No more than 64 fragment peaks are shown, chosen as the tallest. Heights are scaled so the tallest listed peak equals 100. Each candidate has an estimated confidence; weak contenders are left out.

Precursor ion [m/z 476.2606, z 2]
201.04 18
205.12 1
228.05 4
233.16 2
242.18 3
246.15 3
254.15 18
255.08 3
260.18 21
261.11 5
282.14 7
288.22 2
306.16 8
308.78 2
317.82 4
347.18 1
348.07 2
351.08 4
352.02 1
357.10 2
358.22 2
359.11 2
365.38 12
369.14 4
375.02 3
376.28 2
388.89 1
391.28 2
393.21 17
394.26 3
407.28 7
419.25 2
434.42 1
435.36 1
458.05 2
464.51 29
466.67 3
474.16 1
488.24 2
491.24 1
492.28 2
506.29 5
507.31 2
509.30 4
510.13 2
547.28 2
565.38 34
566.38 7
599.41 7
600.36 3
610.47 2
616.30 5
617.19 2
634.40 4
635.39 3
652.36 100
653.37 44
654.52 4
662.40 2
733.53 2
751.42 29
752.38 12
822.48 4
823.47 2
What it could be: {"EAVSTGFIK": "very high, 99%"}
Backbone bonds with an ion: 7 of 8
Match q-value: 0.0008
Peptide ends: one end was not made by the enzyme
Order not fixed by the main ion series: I8-K9
Matched peaks: 201.04 b2, 242.18 y2-H2O, 260.18 y2, 282.14 b3-H2O, 369.14 b4-H2O, 407.28 y3, 488.24 b5, 547.28 y5-H2O, 565.38 y5, 566.38 y5 isotope, 634.40 y6-H2O, 652.36 y6, 653.37 y6 isotope, 751.42 y7, 752.38 y7 isotope, 822.48 y8, 823.47 y8 isotope

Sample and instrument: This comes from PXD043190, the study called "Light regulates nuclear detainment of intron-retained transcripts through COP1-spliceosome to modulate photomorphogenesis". This sample is of Arabidopsis thaliana origin. The sample: genotype: DCS5 overexpression (YFP tag); treatment: immunoprecipitation bait DCS5 (YFP tag). The protease used was trypsin. Tandem mass spectra were obtained on Orbitrap Fusion by means of HCD fragmentation. MS2 resolution: low (0.5 m/z tolerance).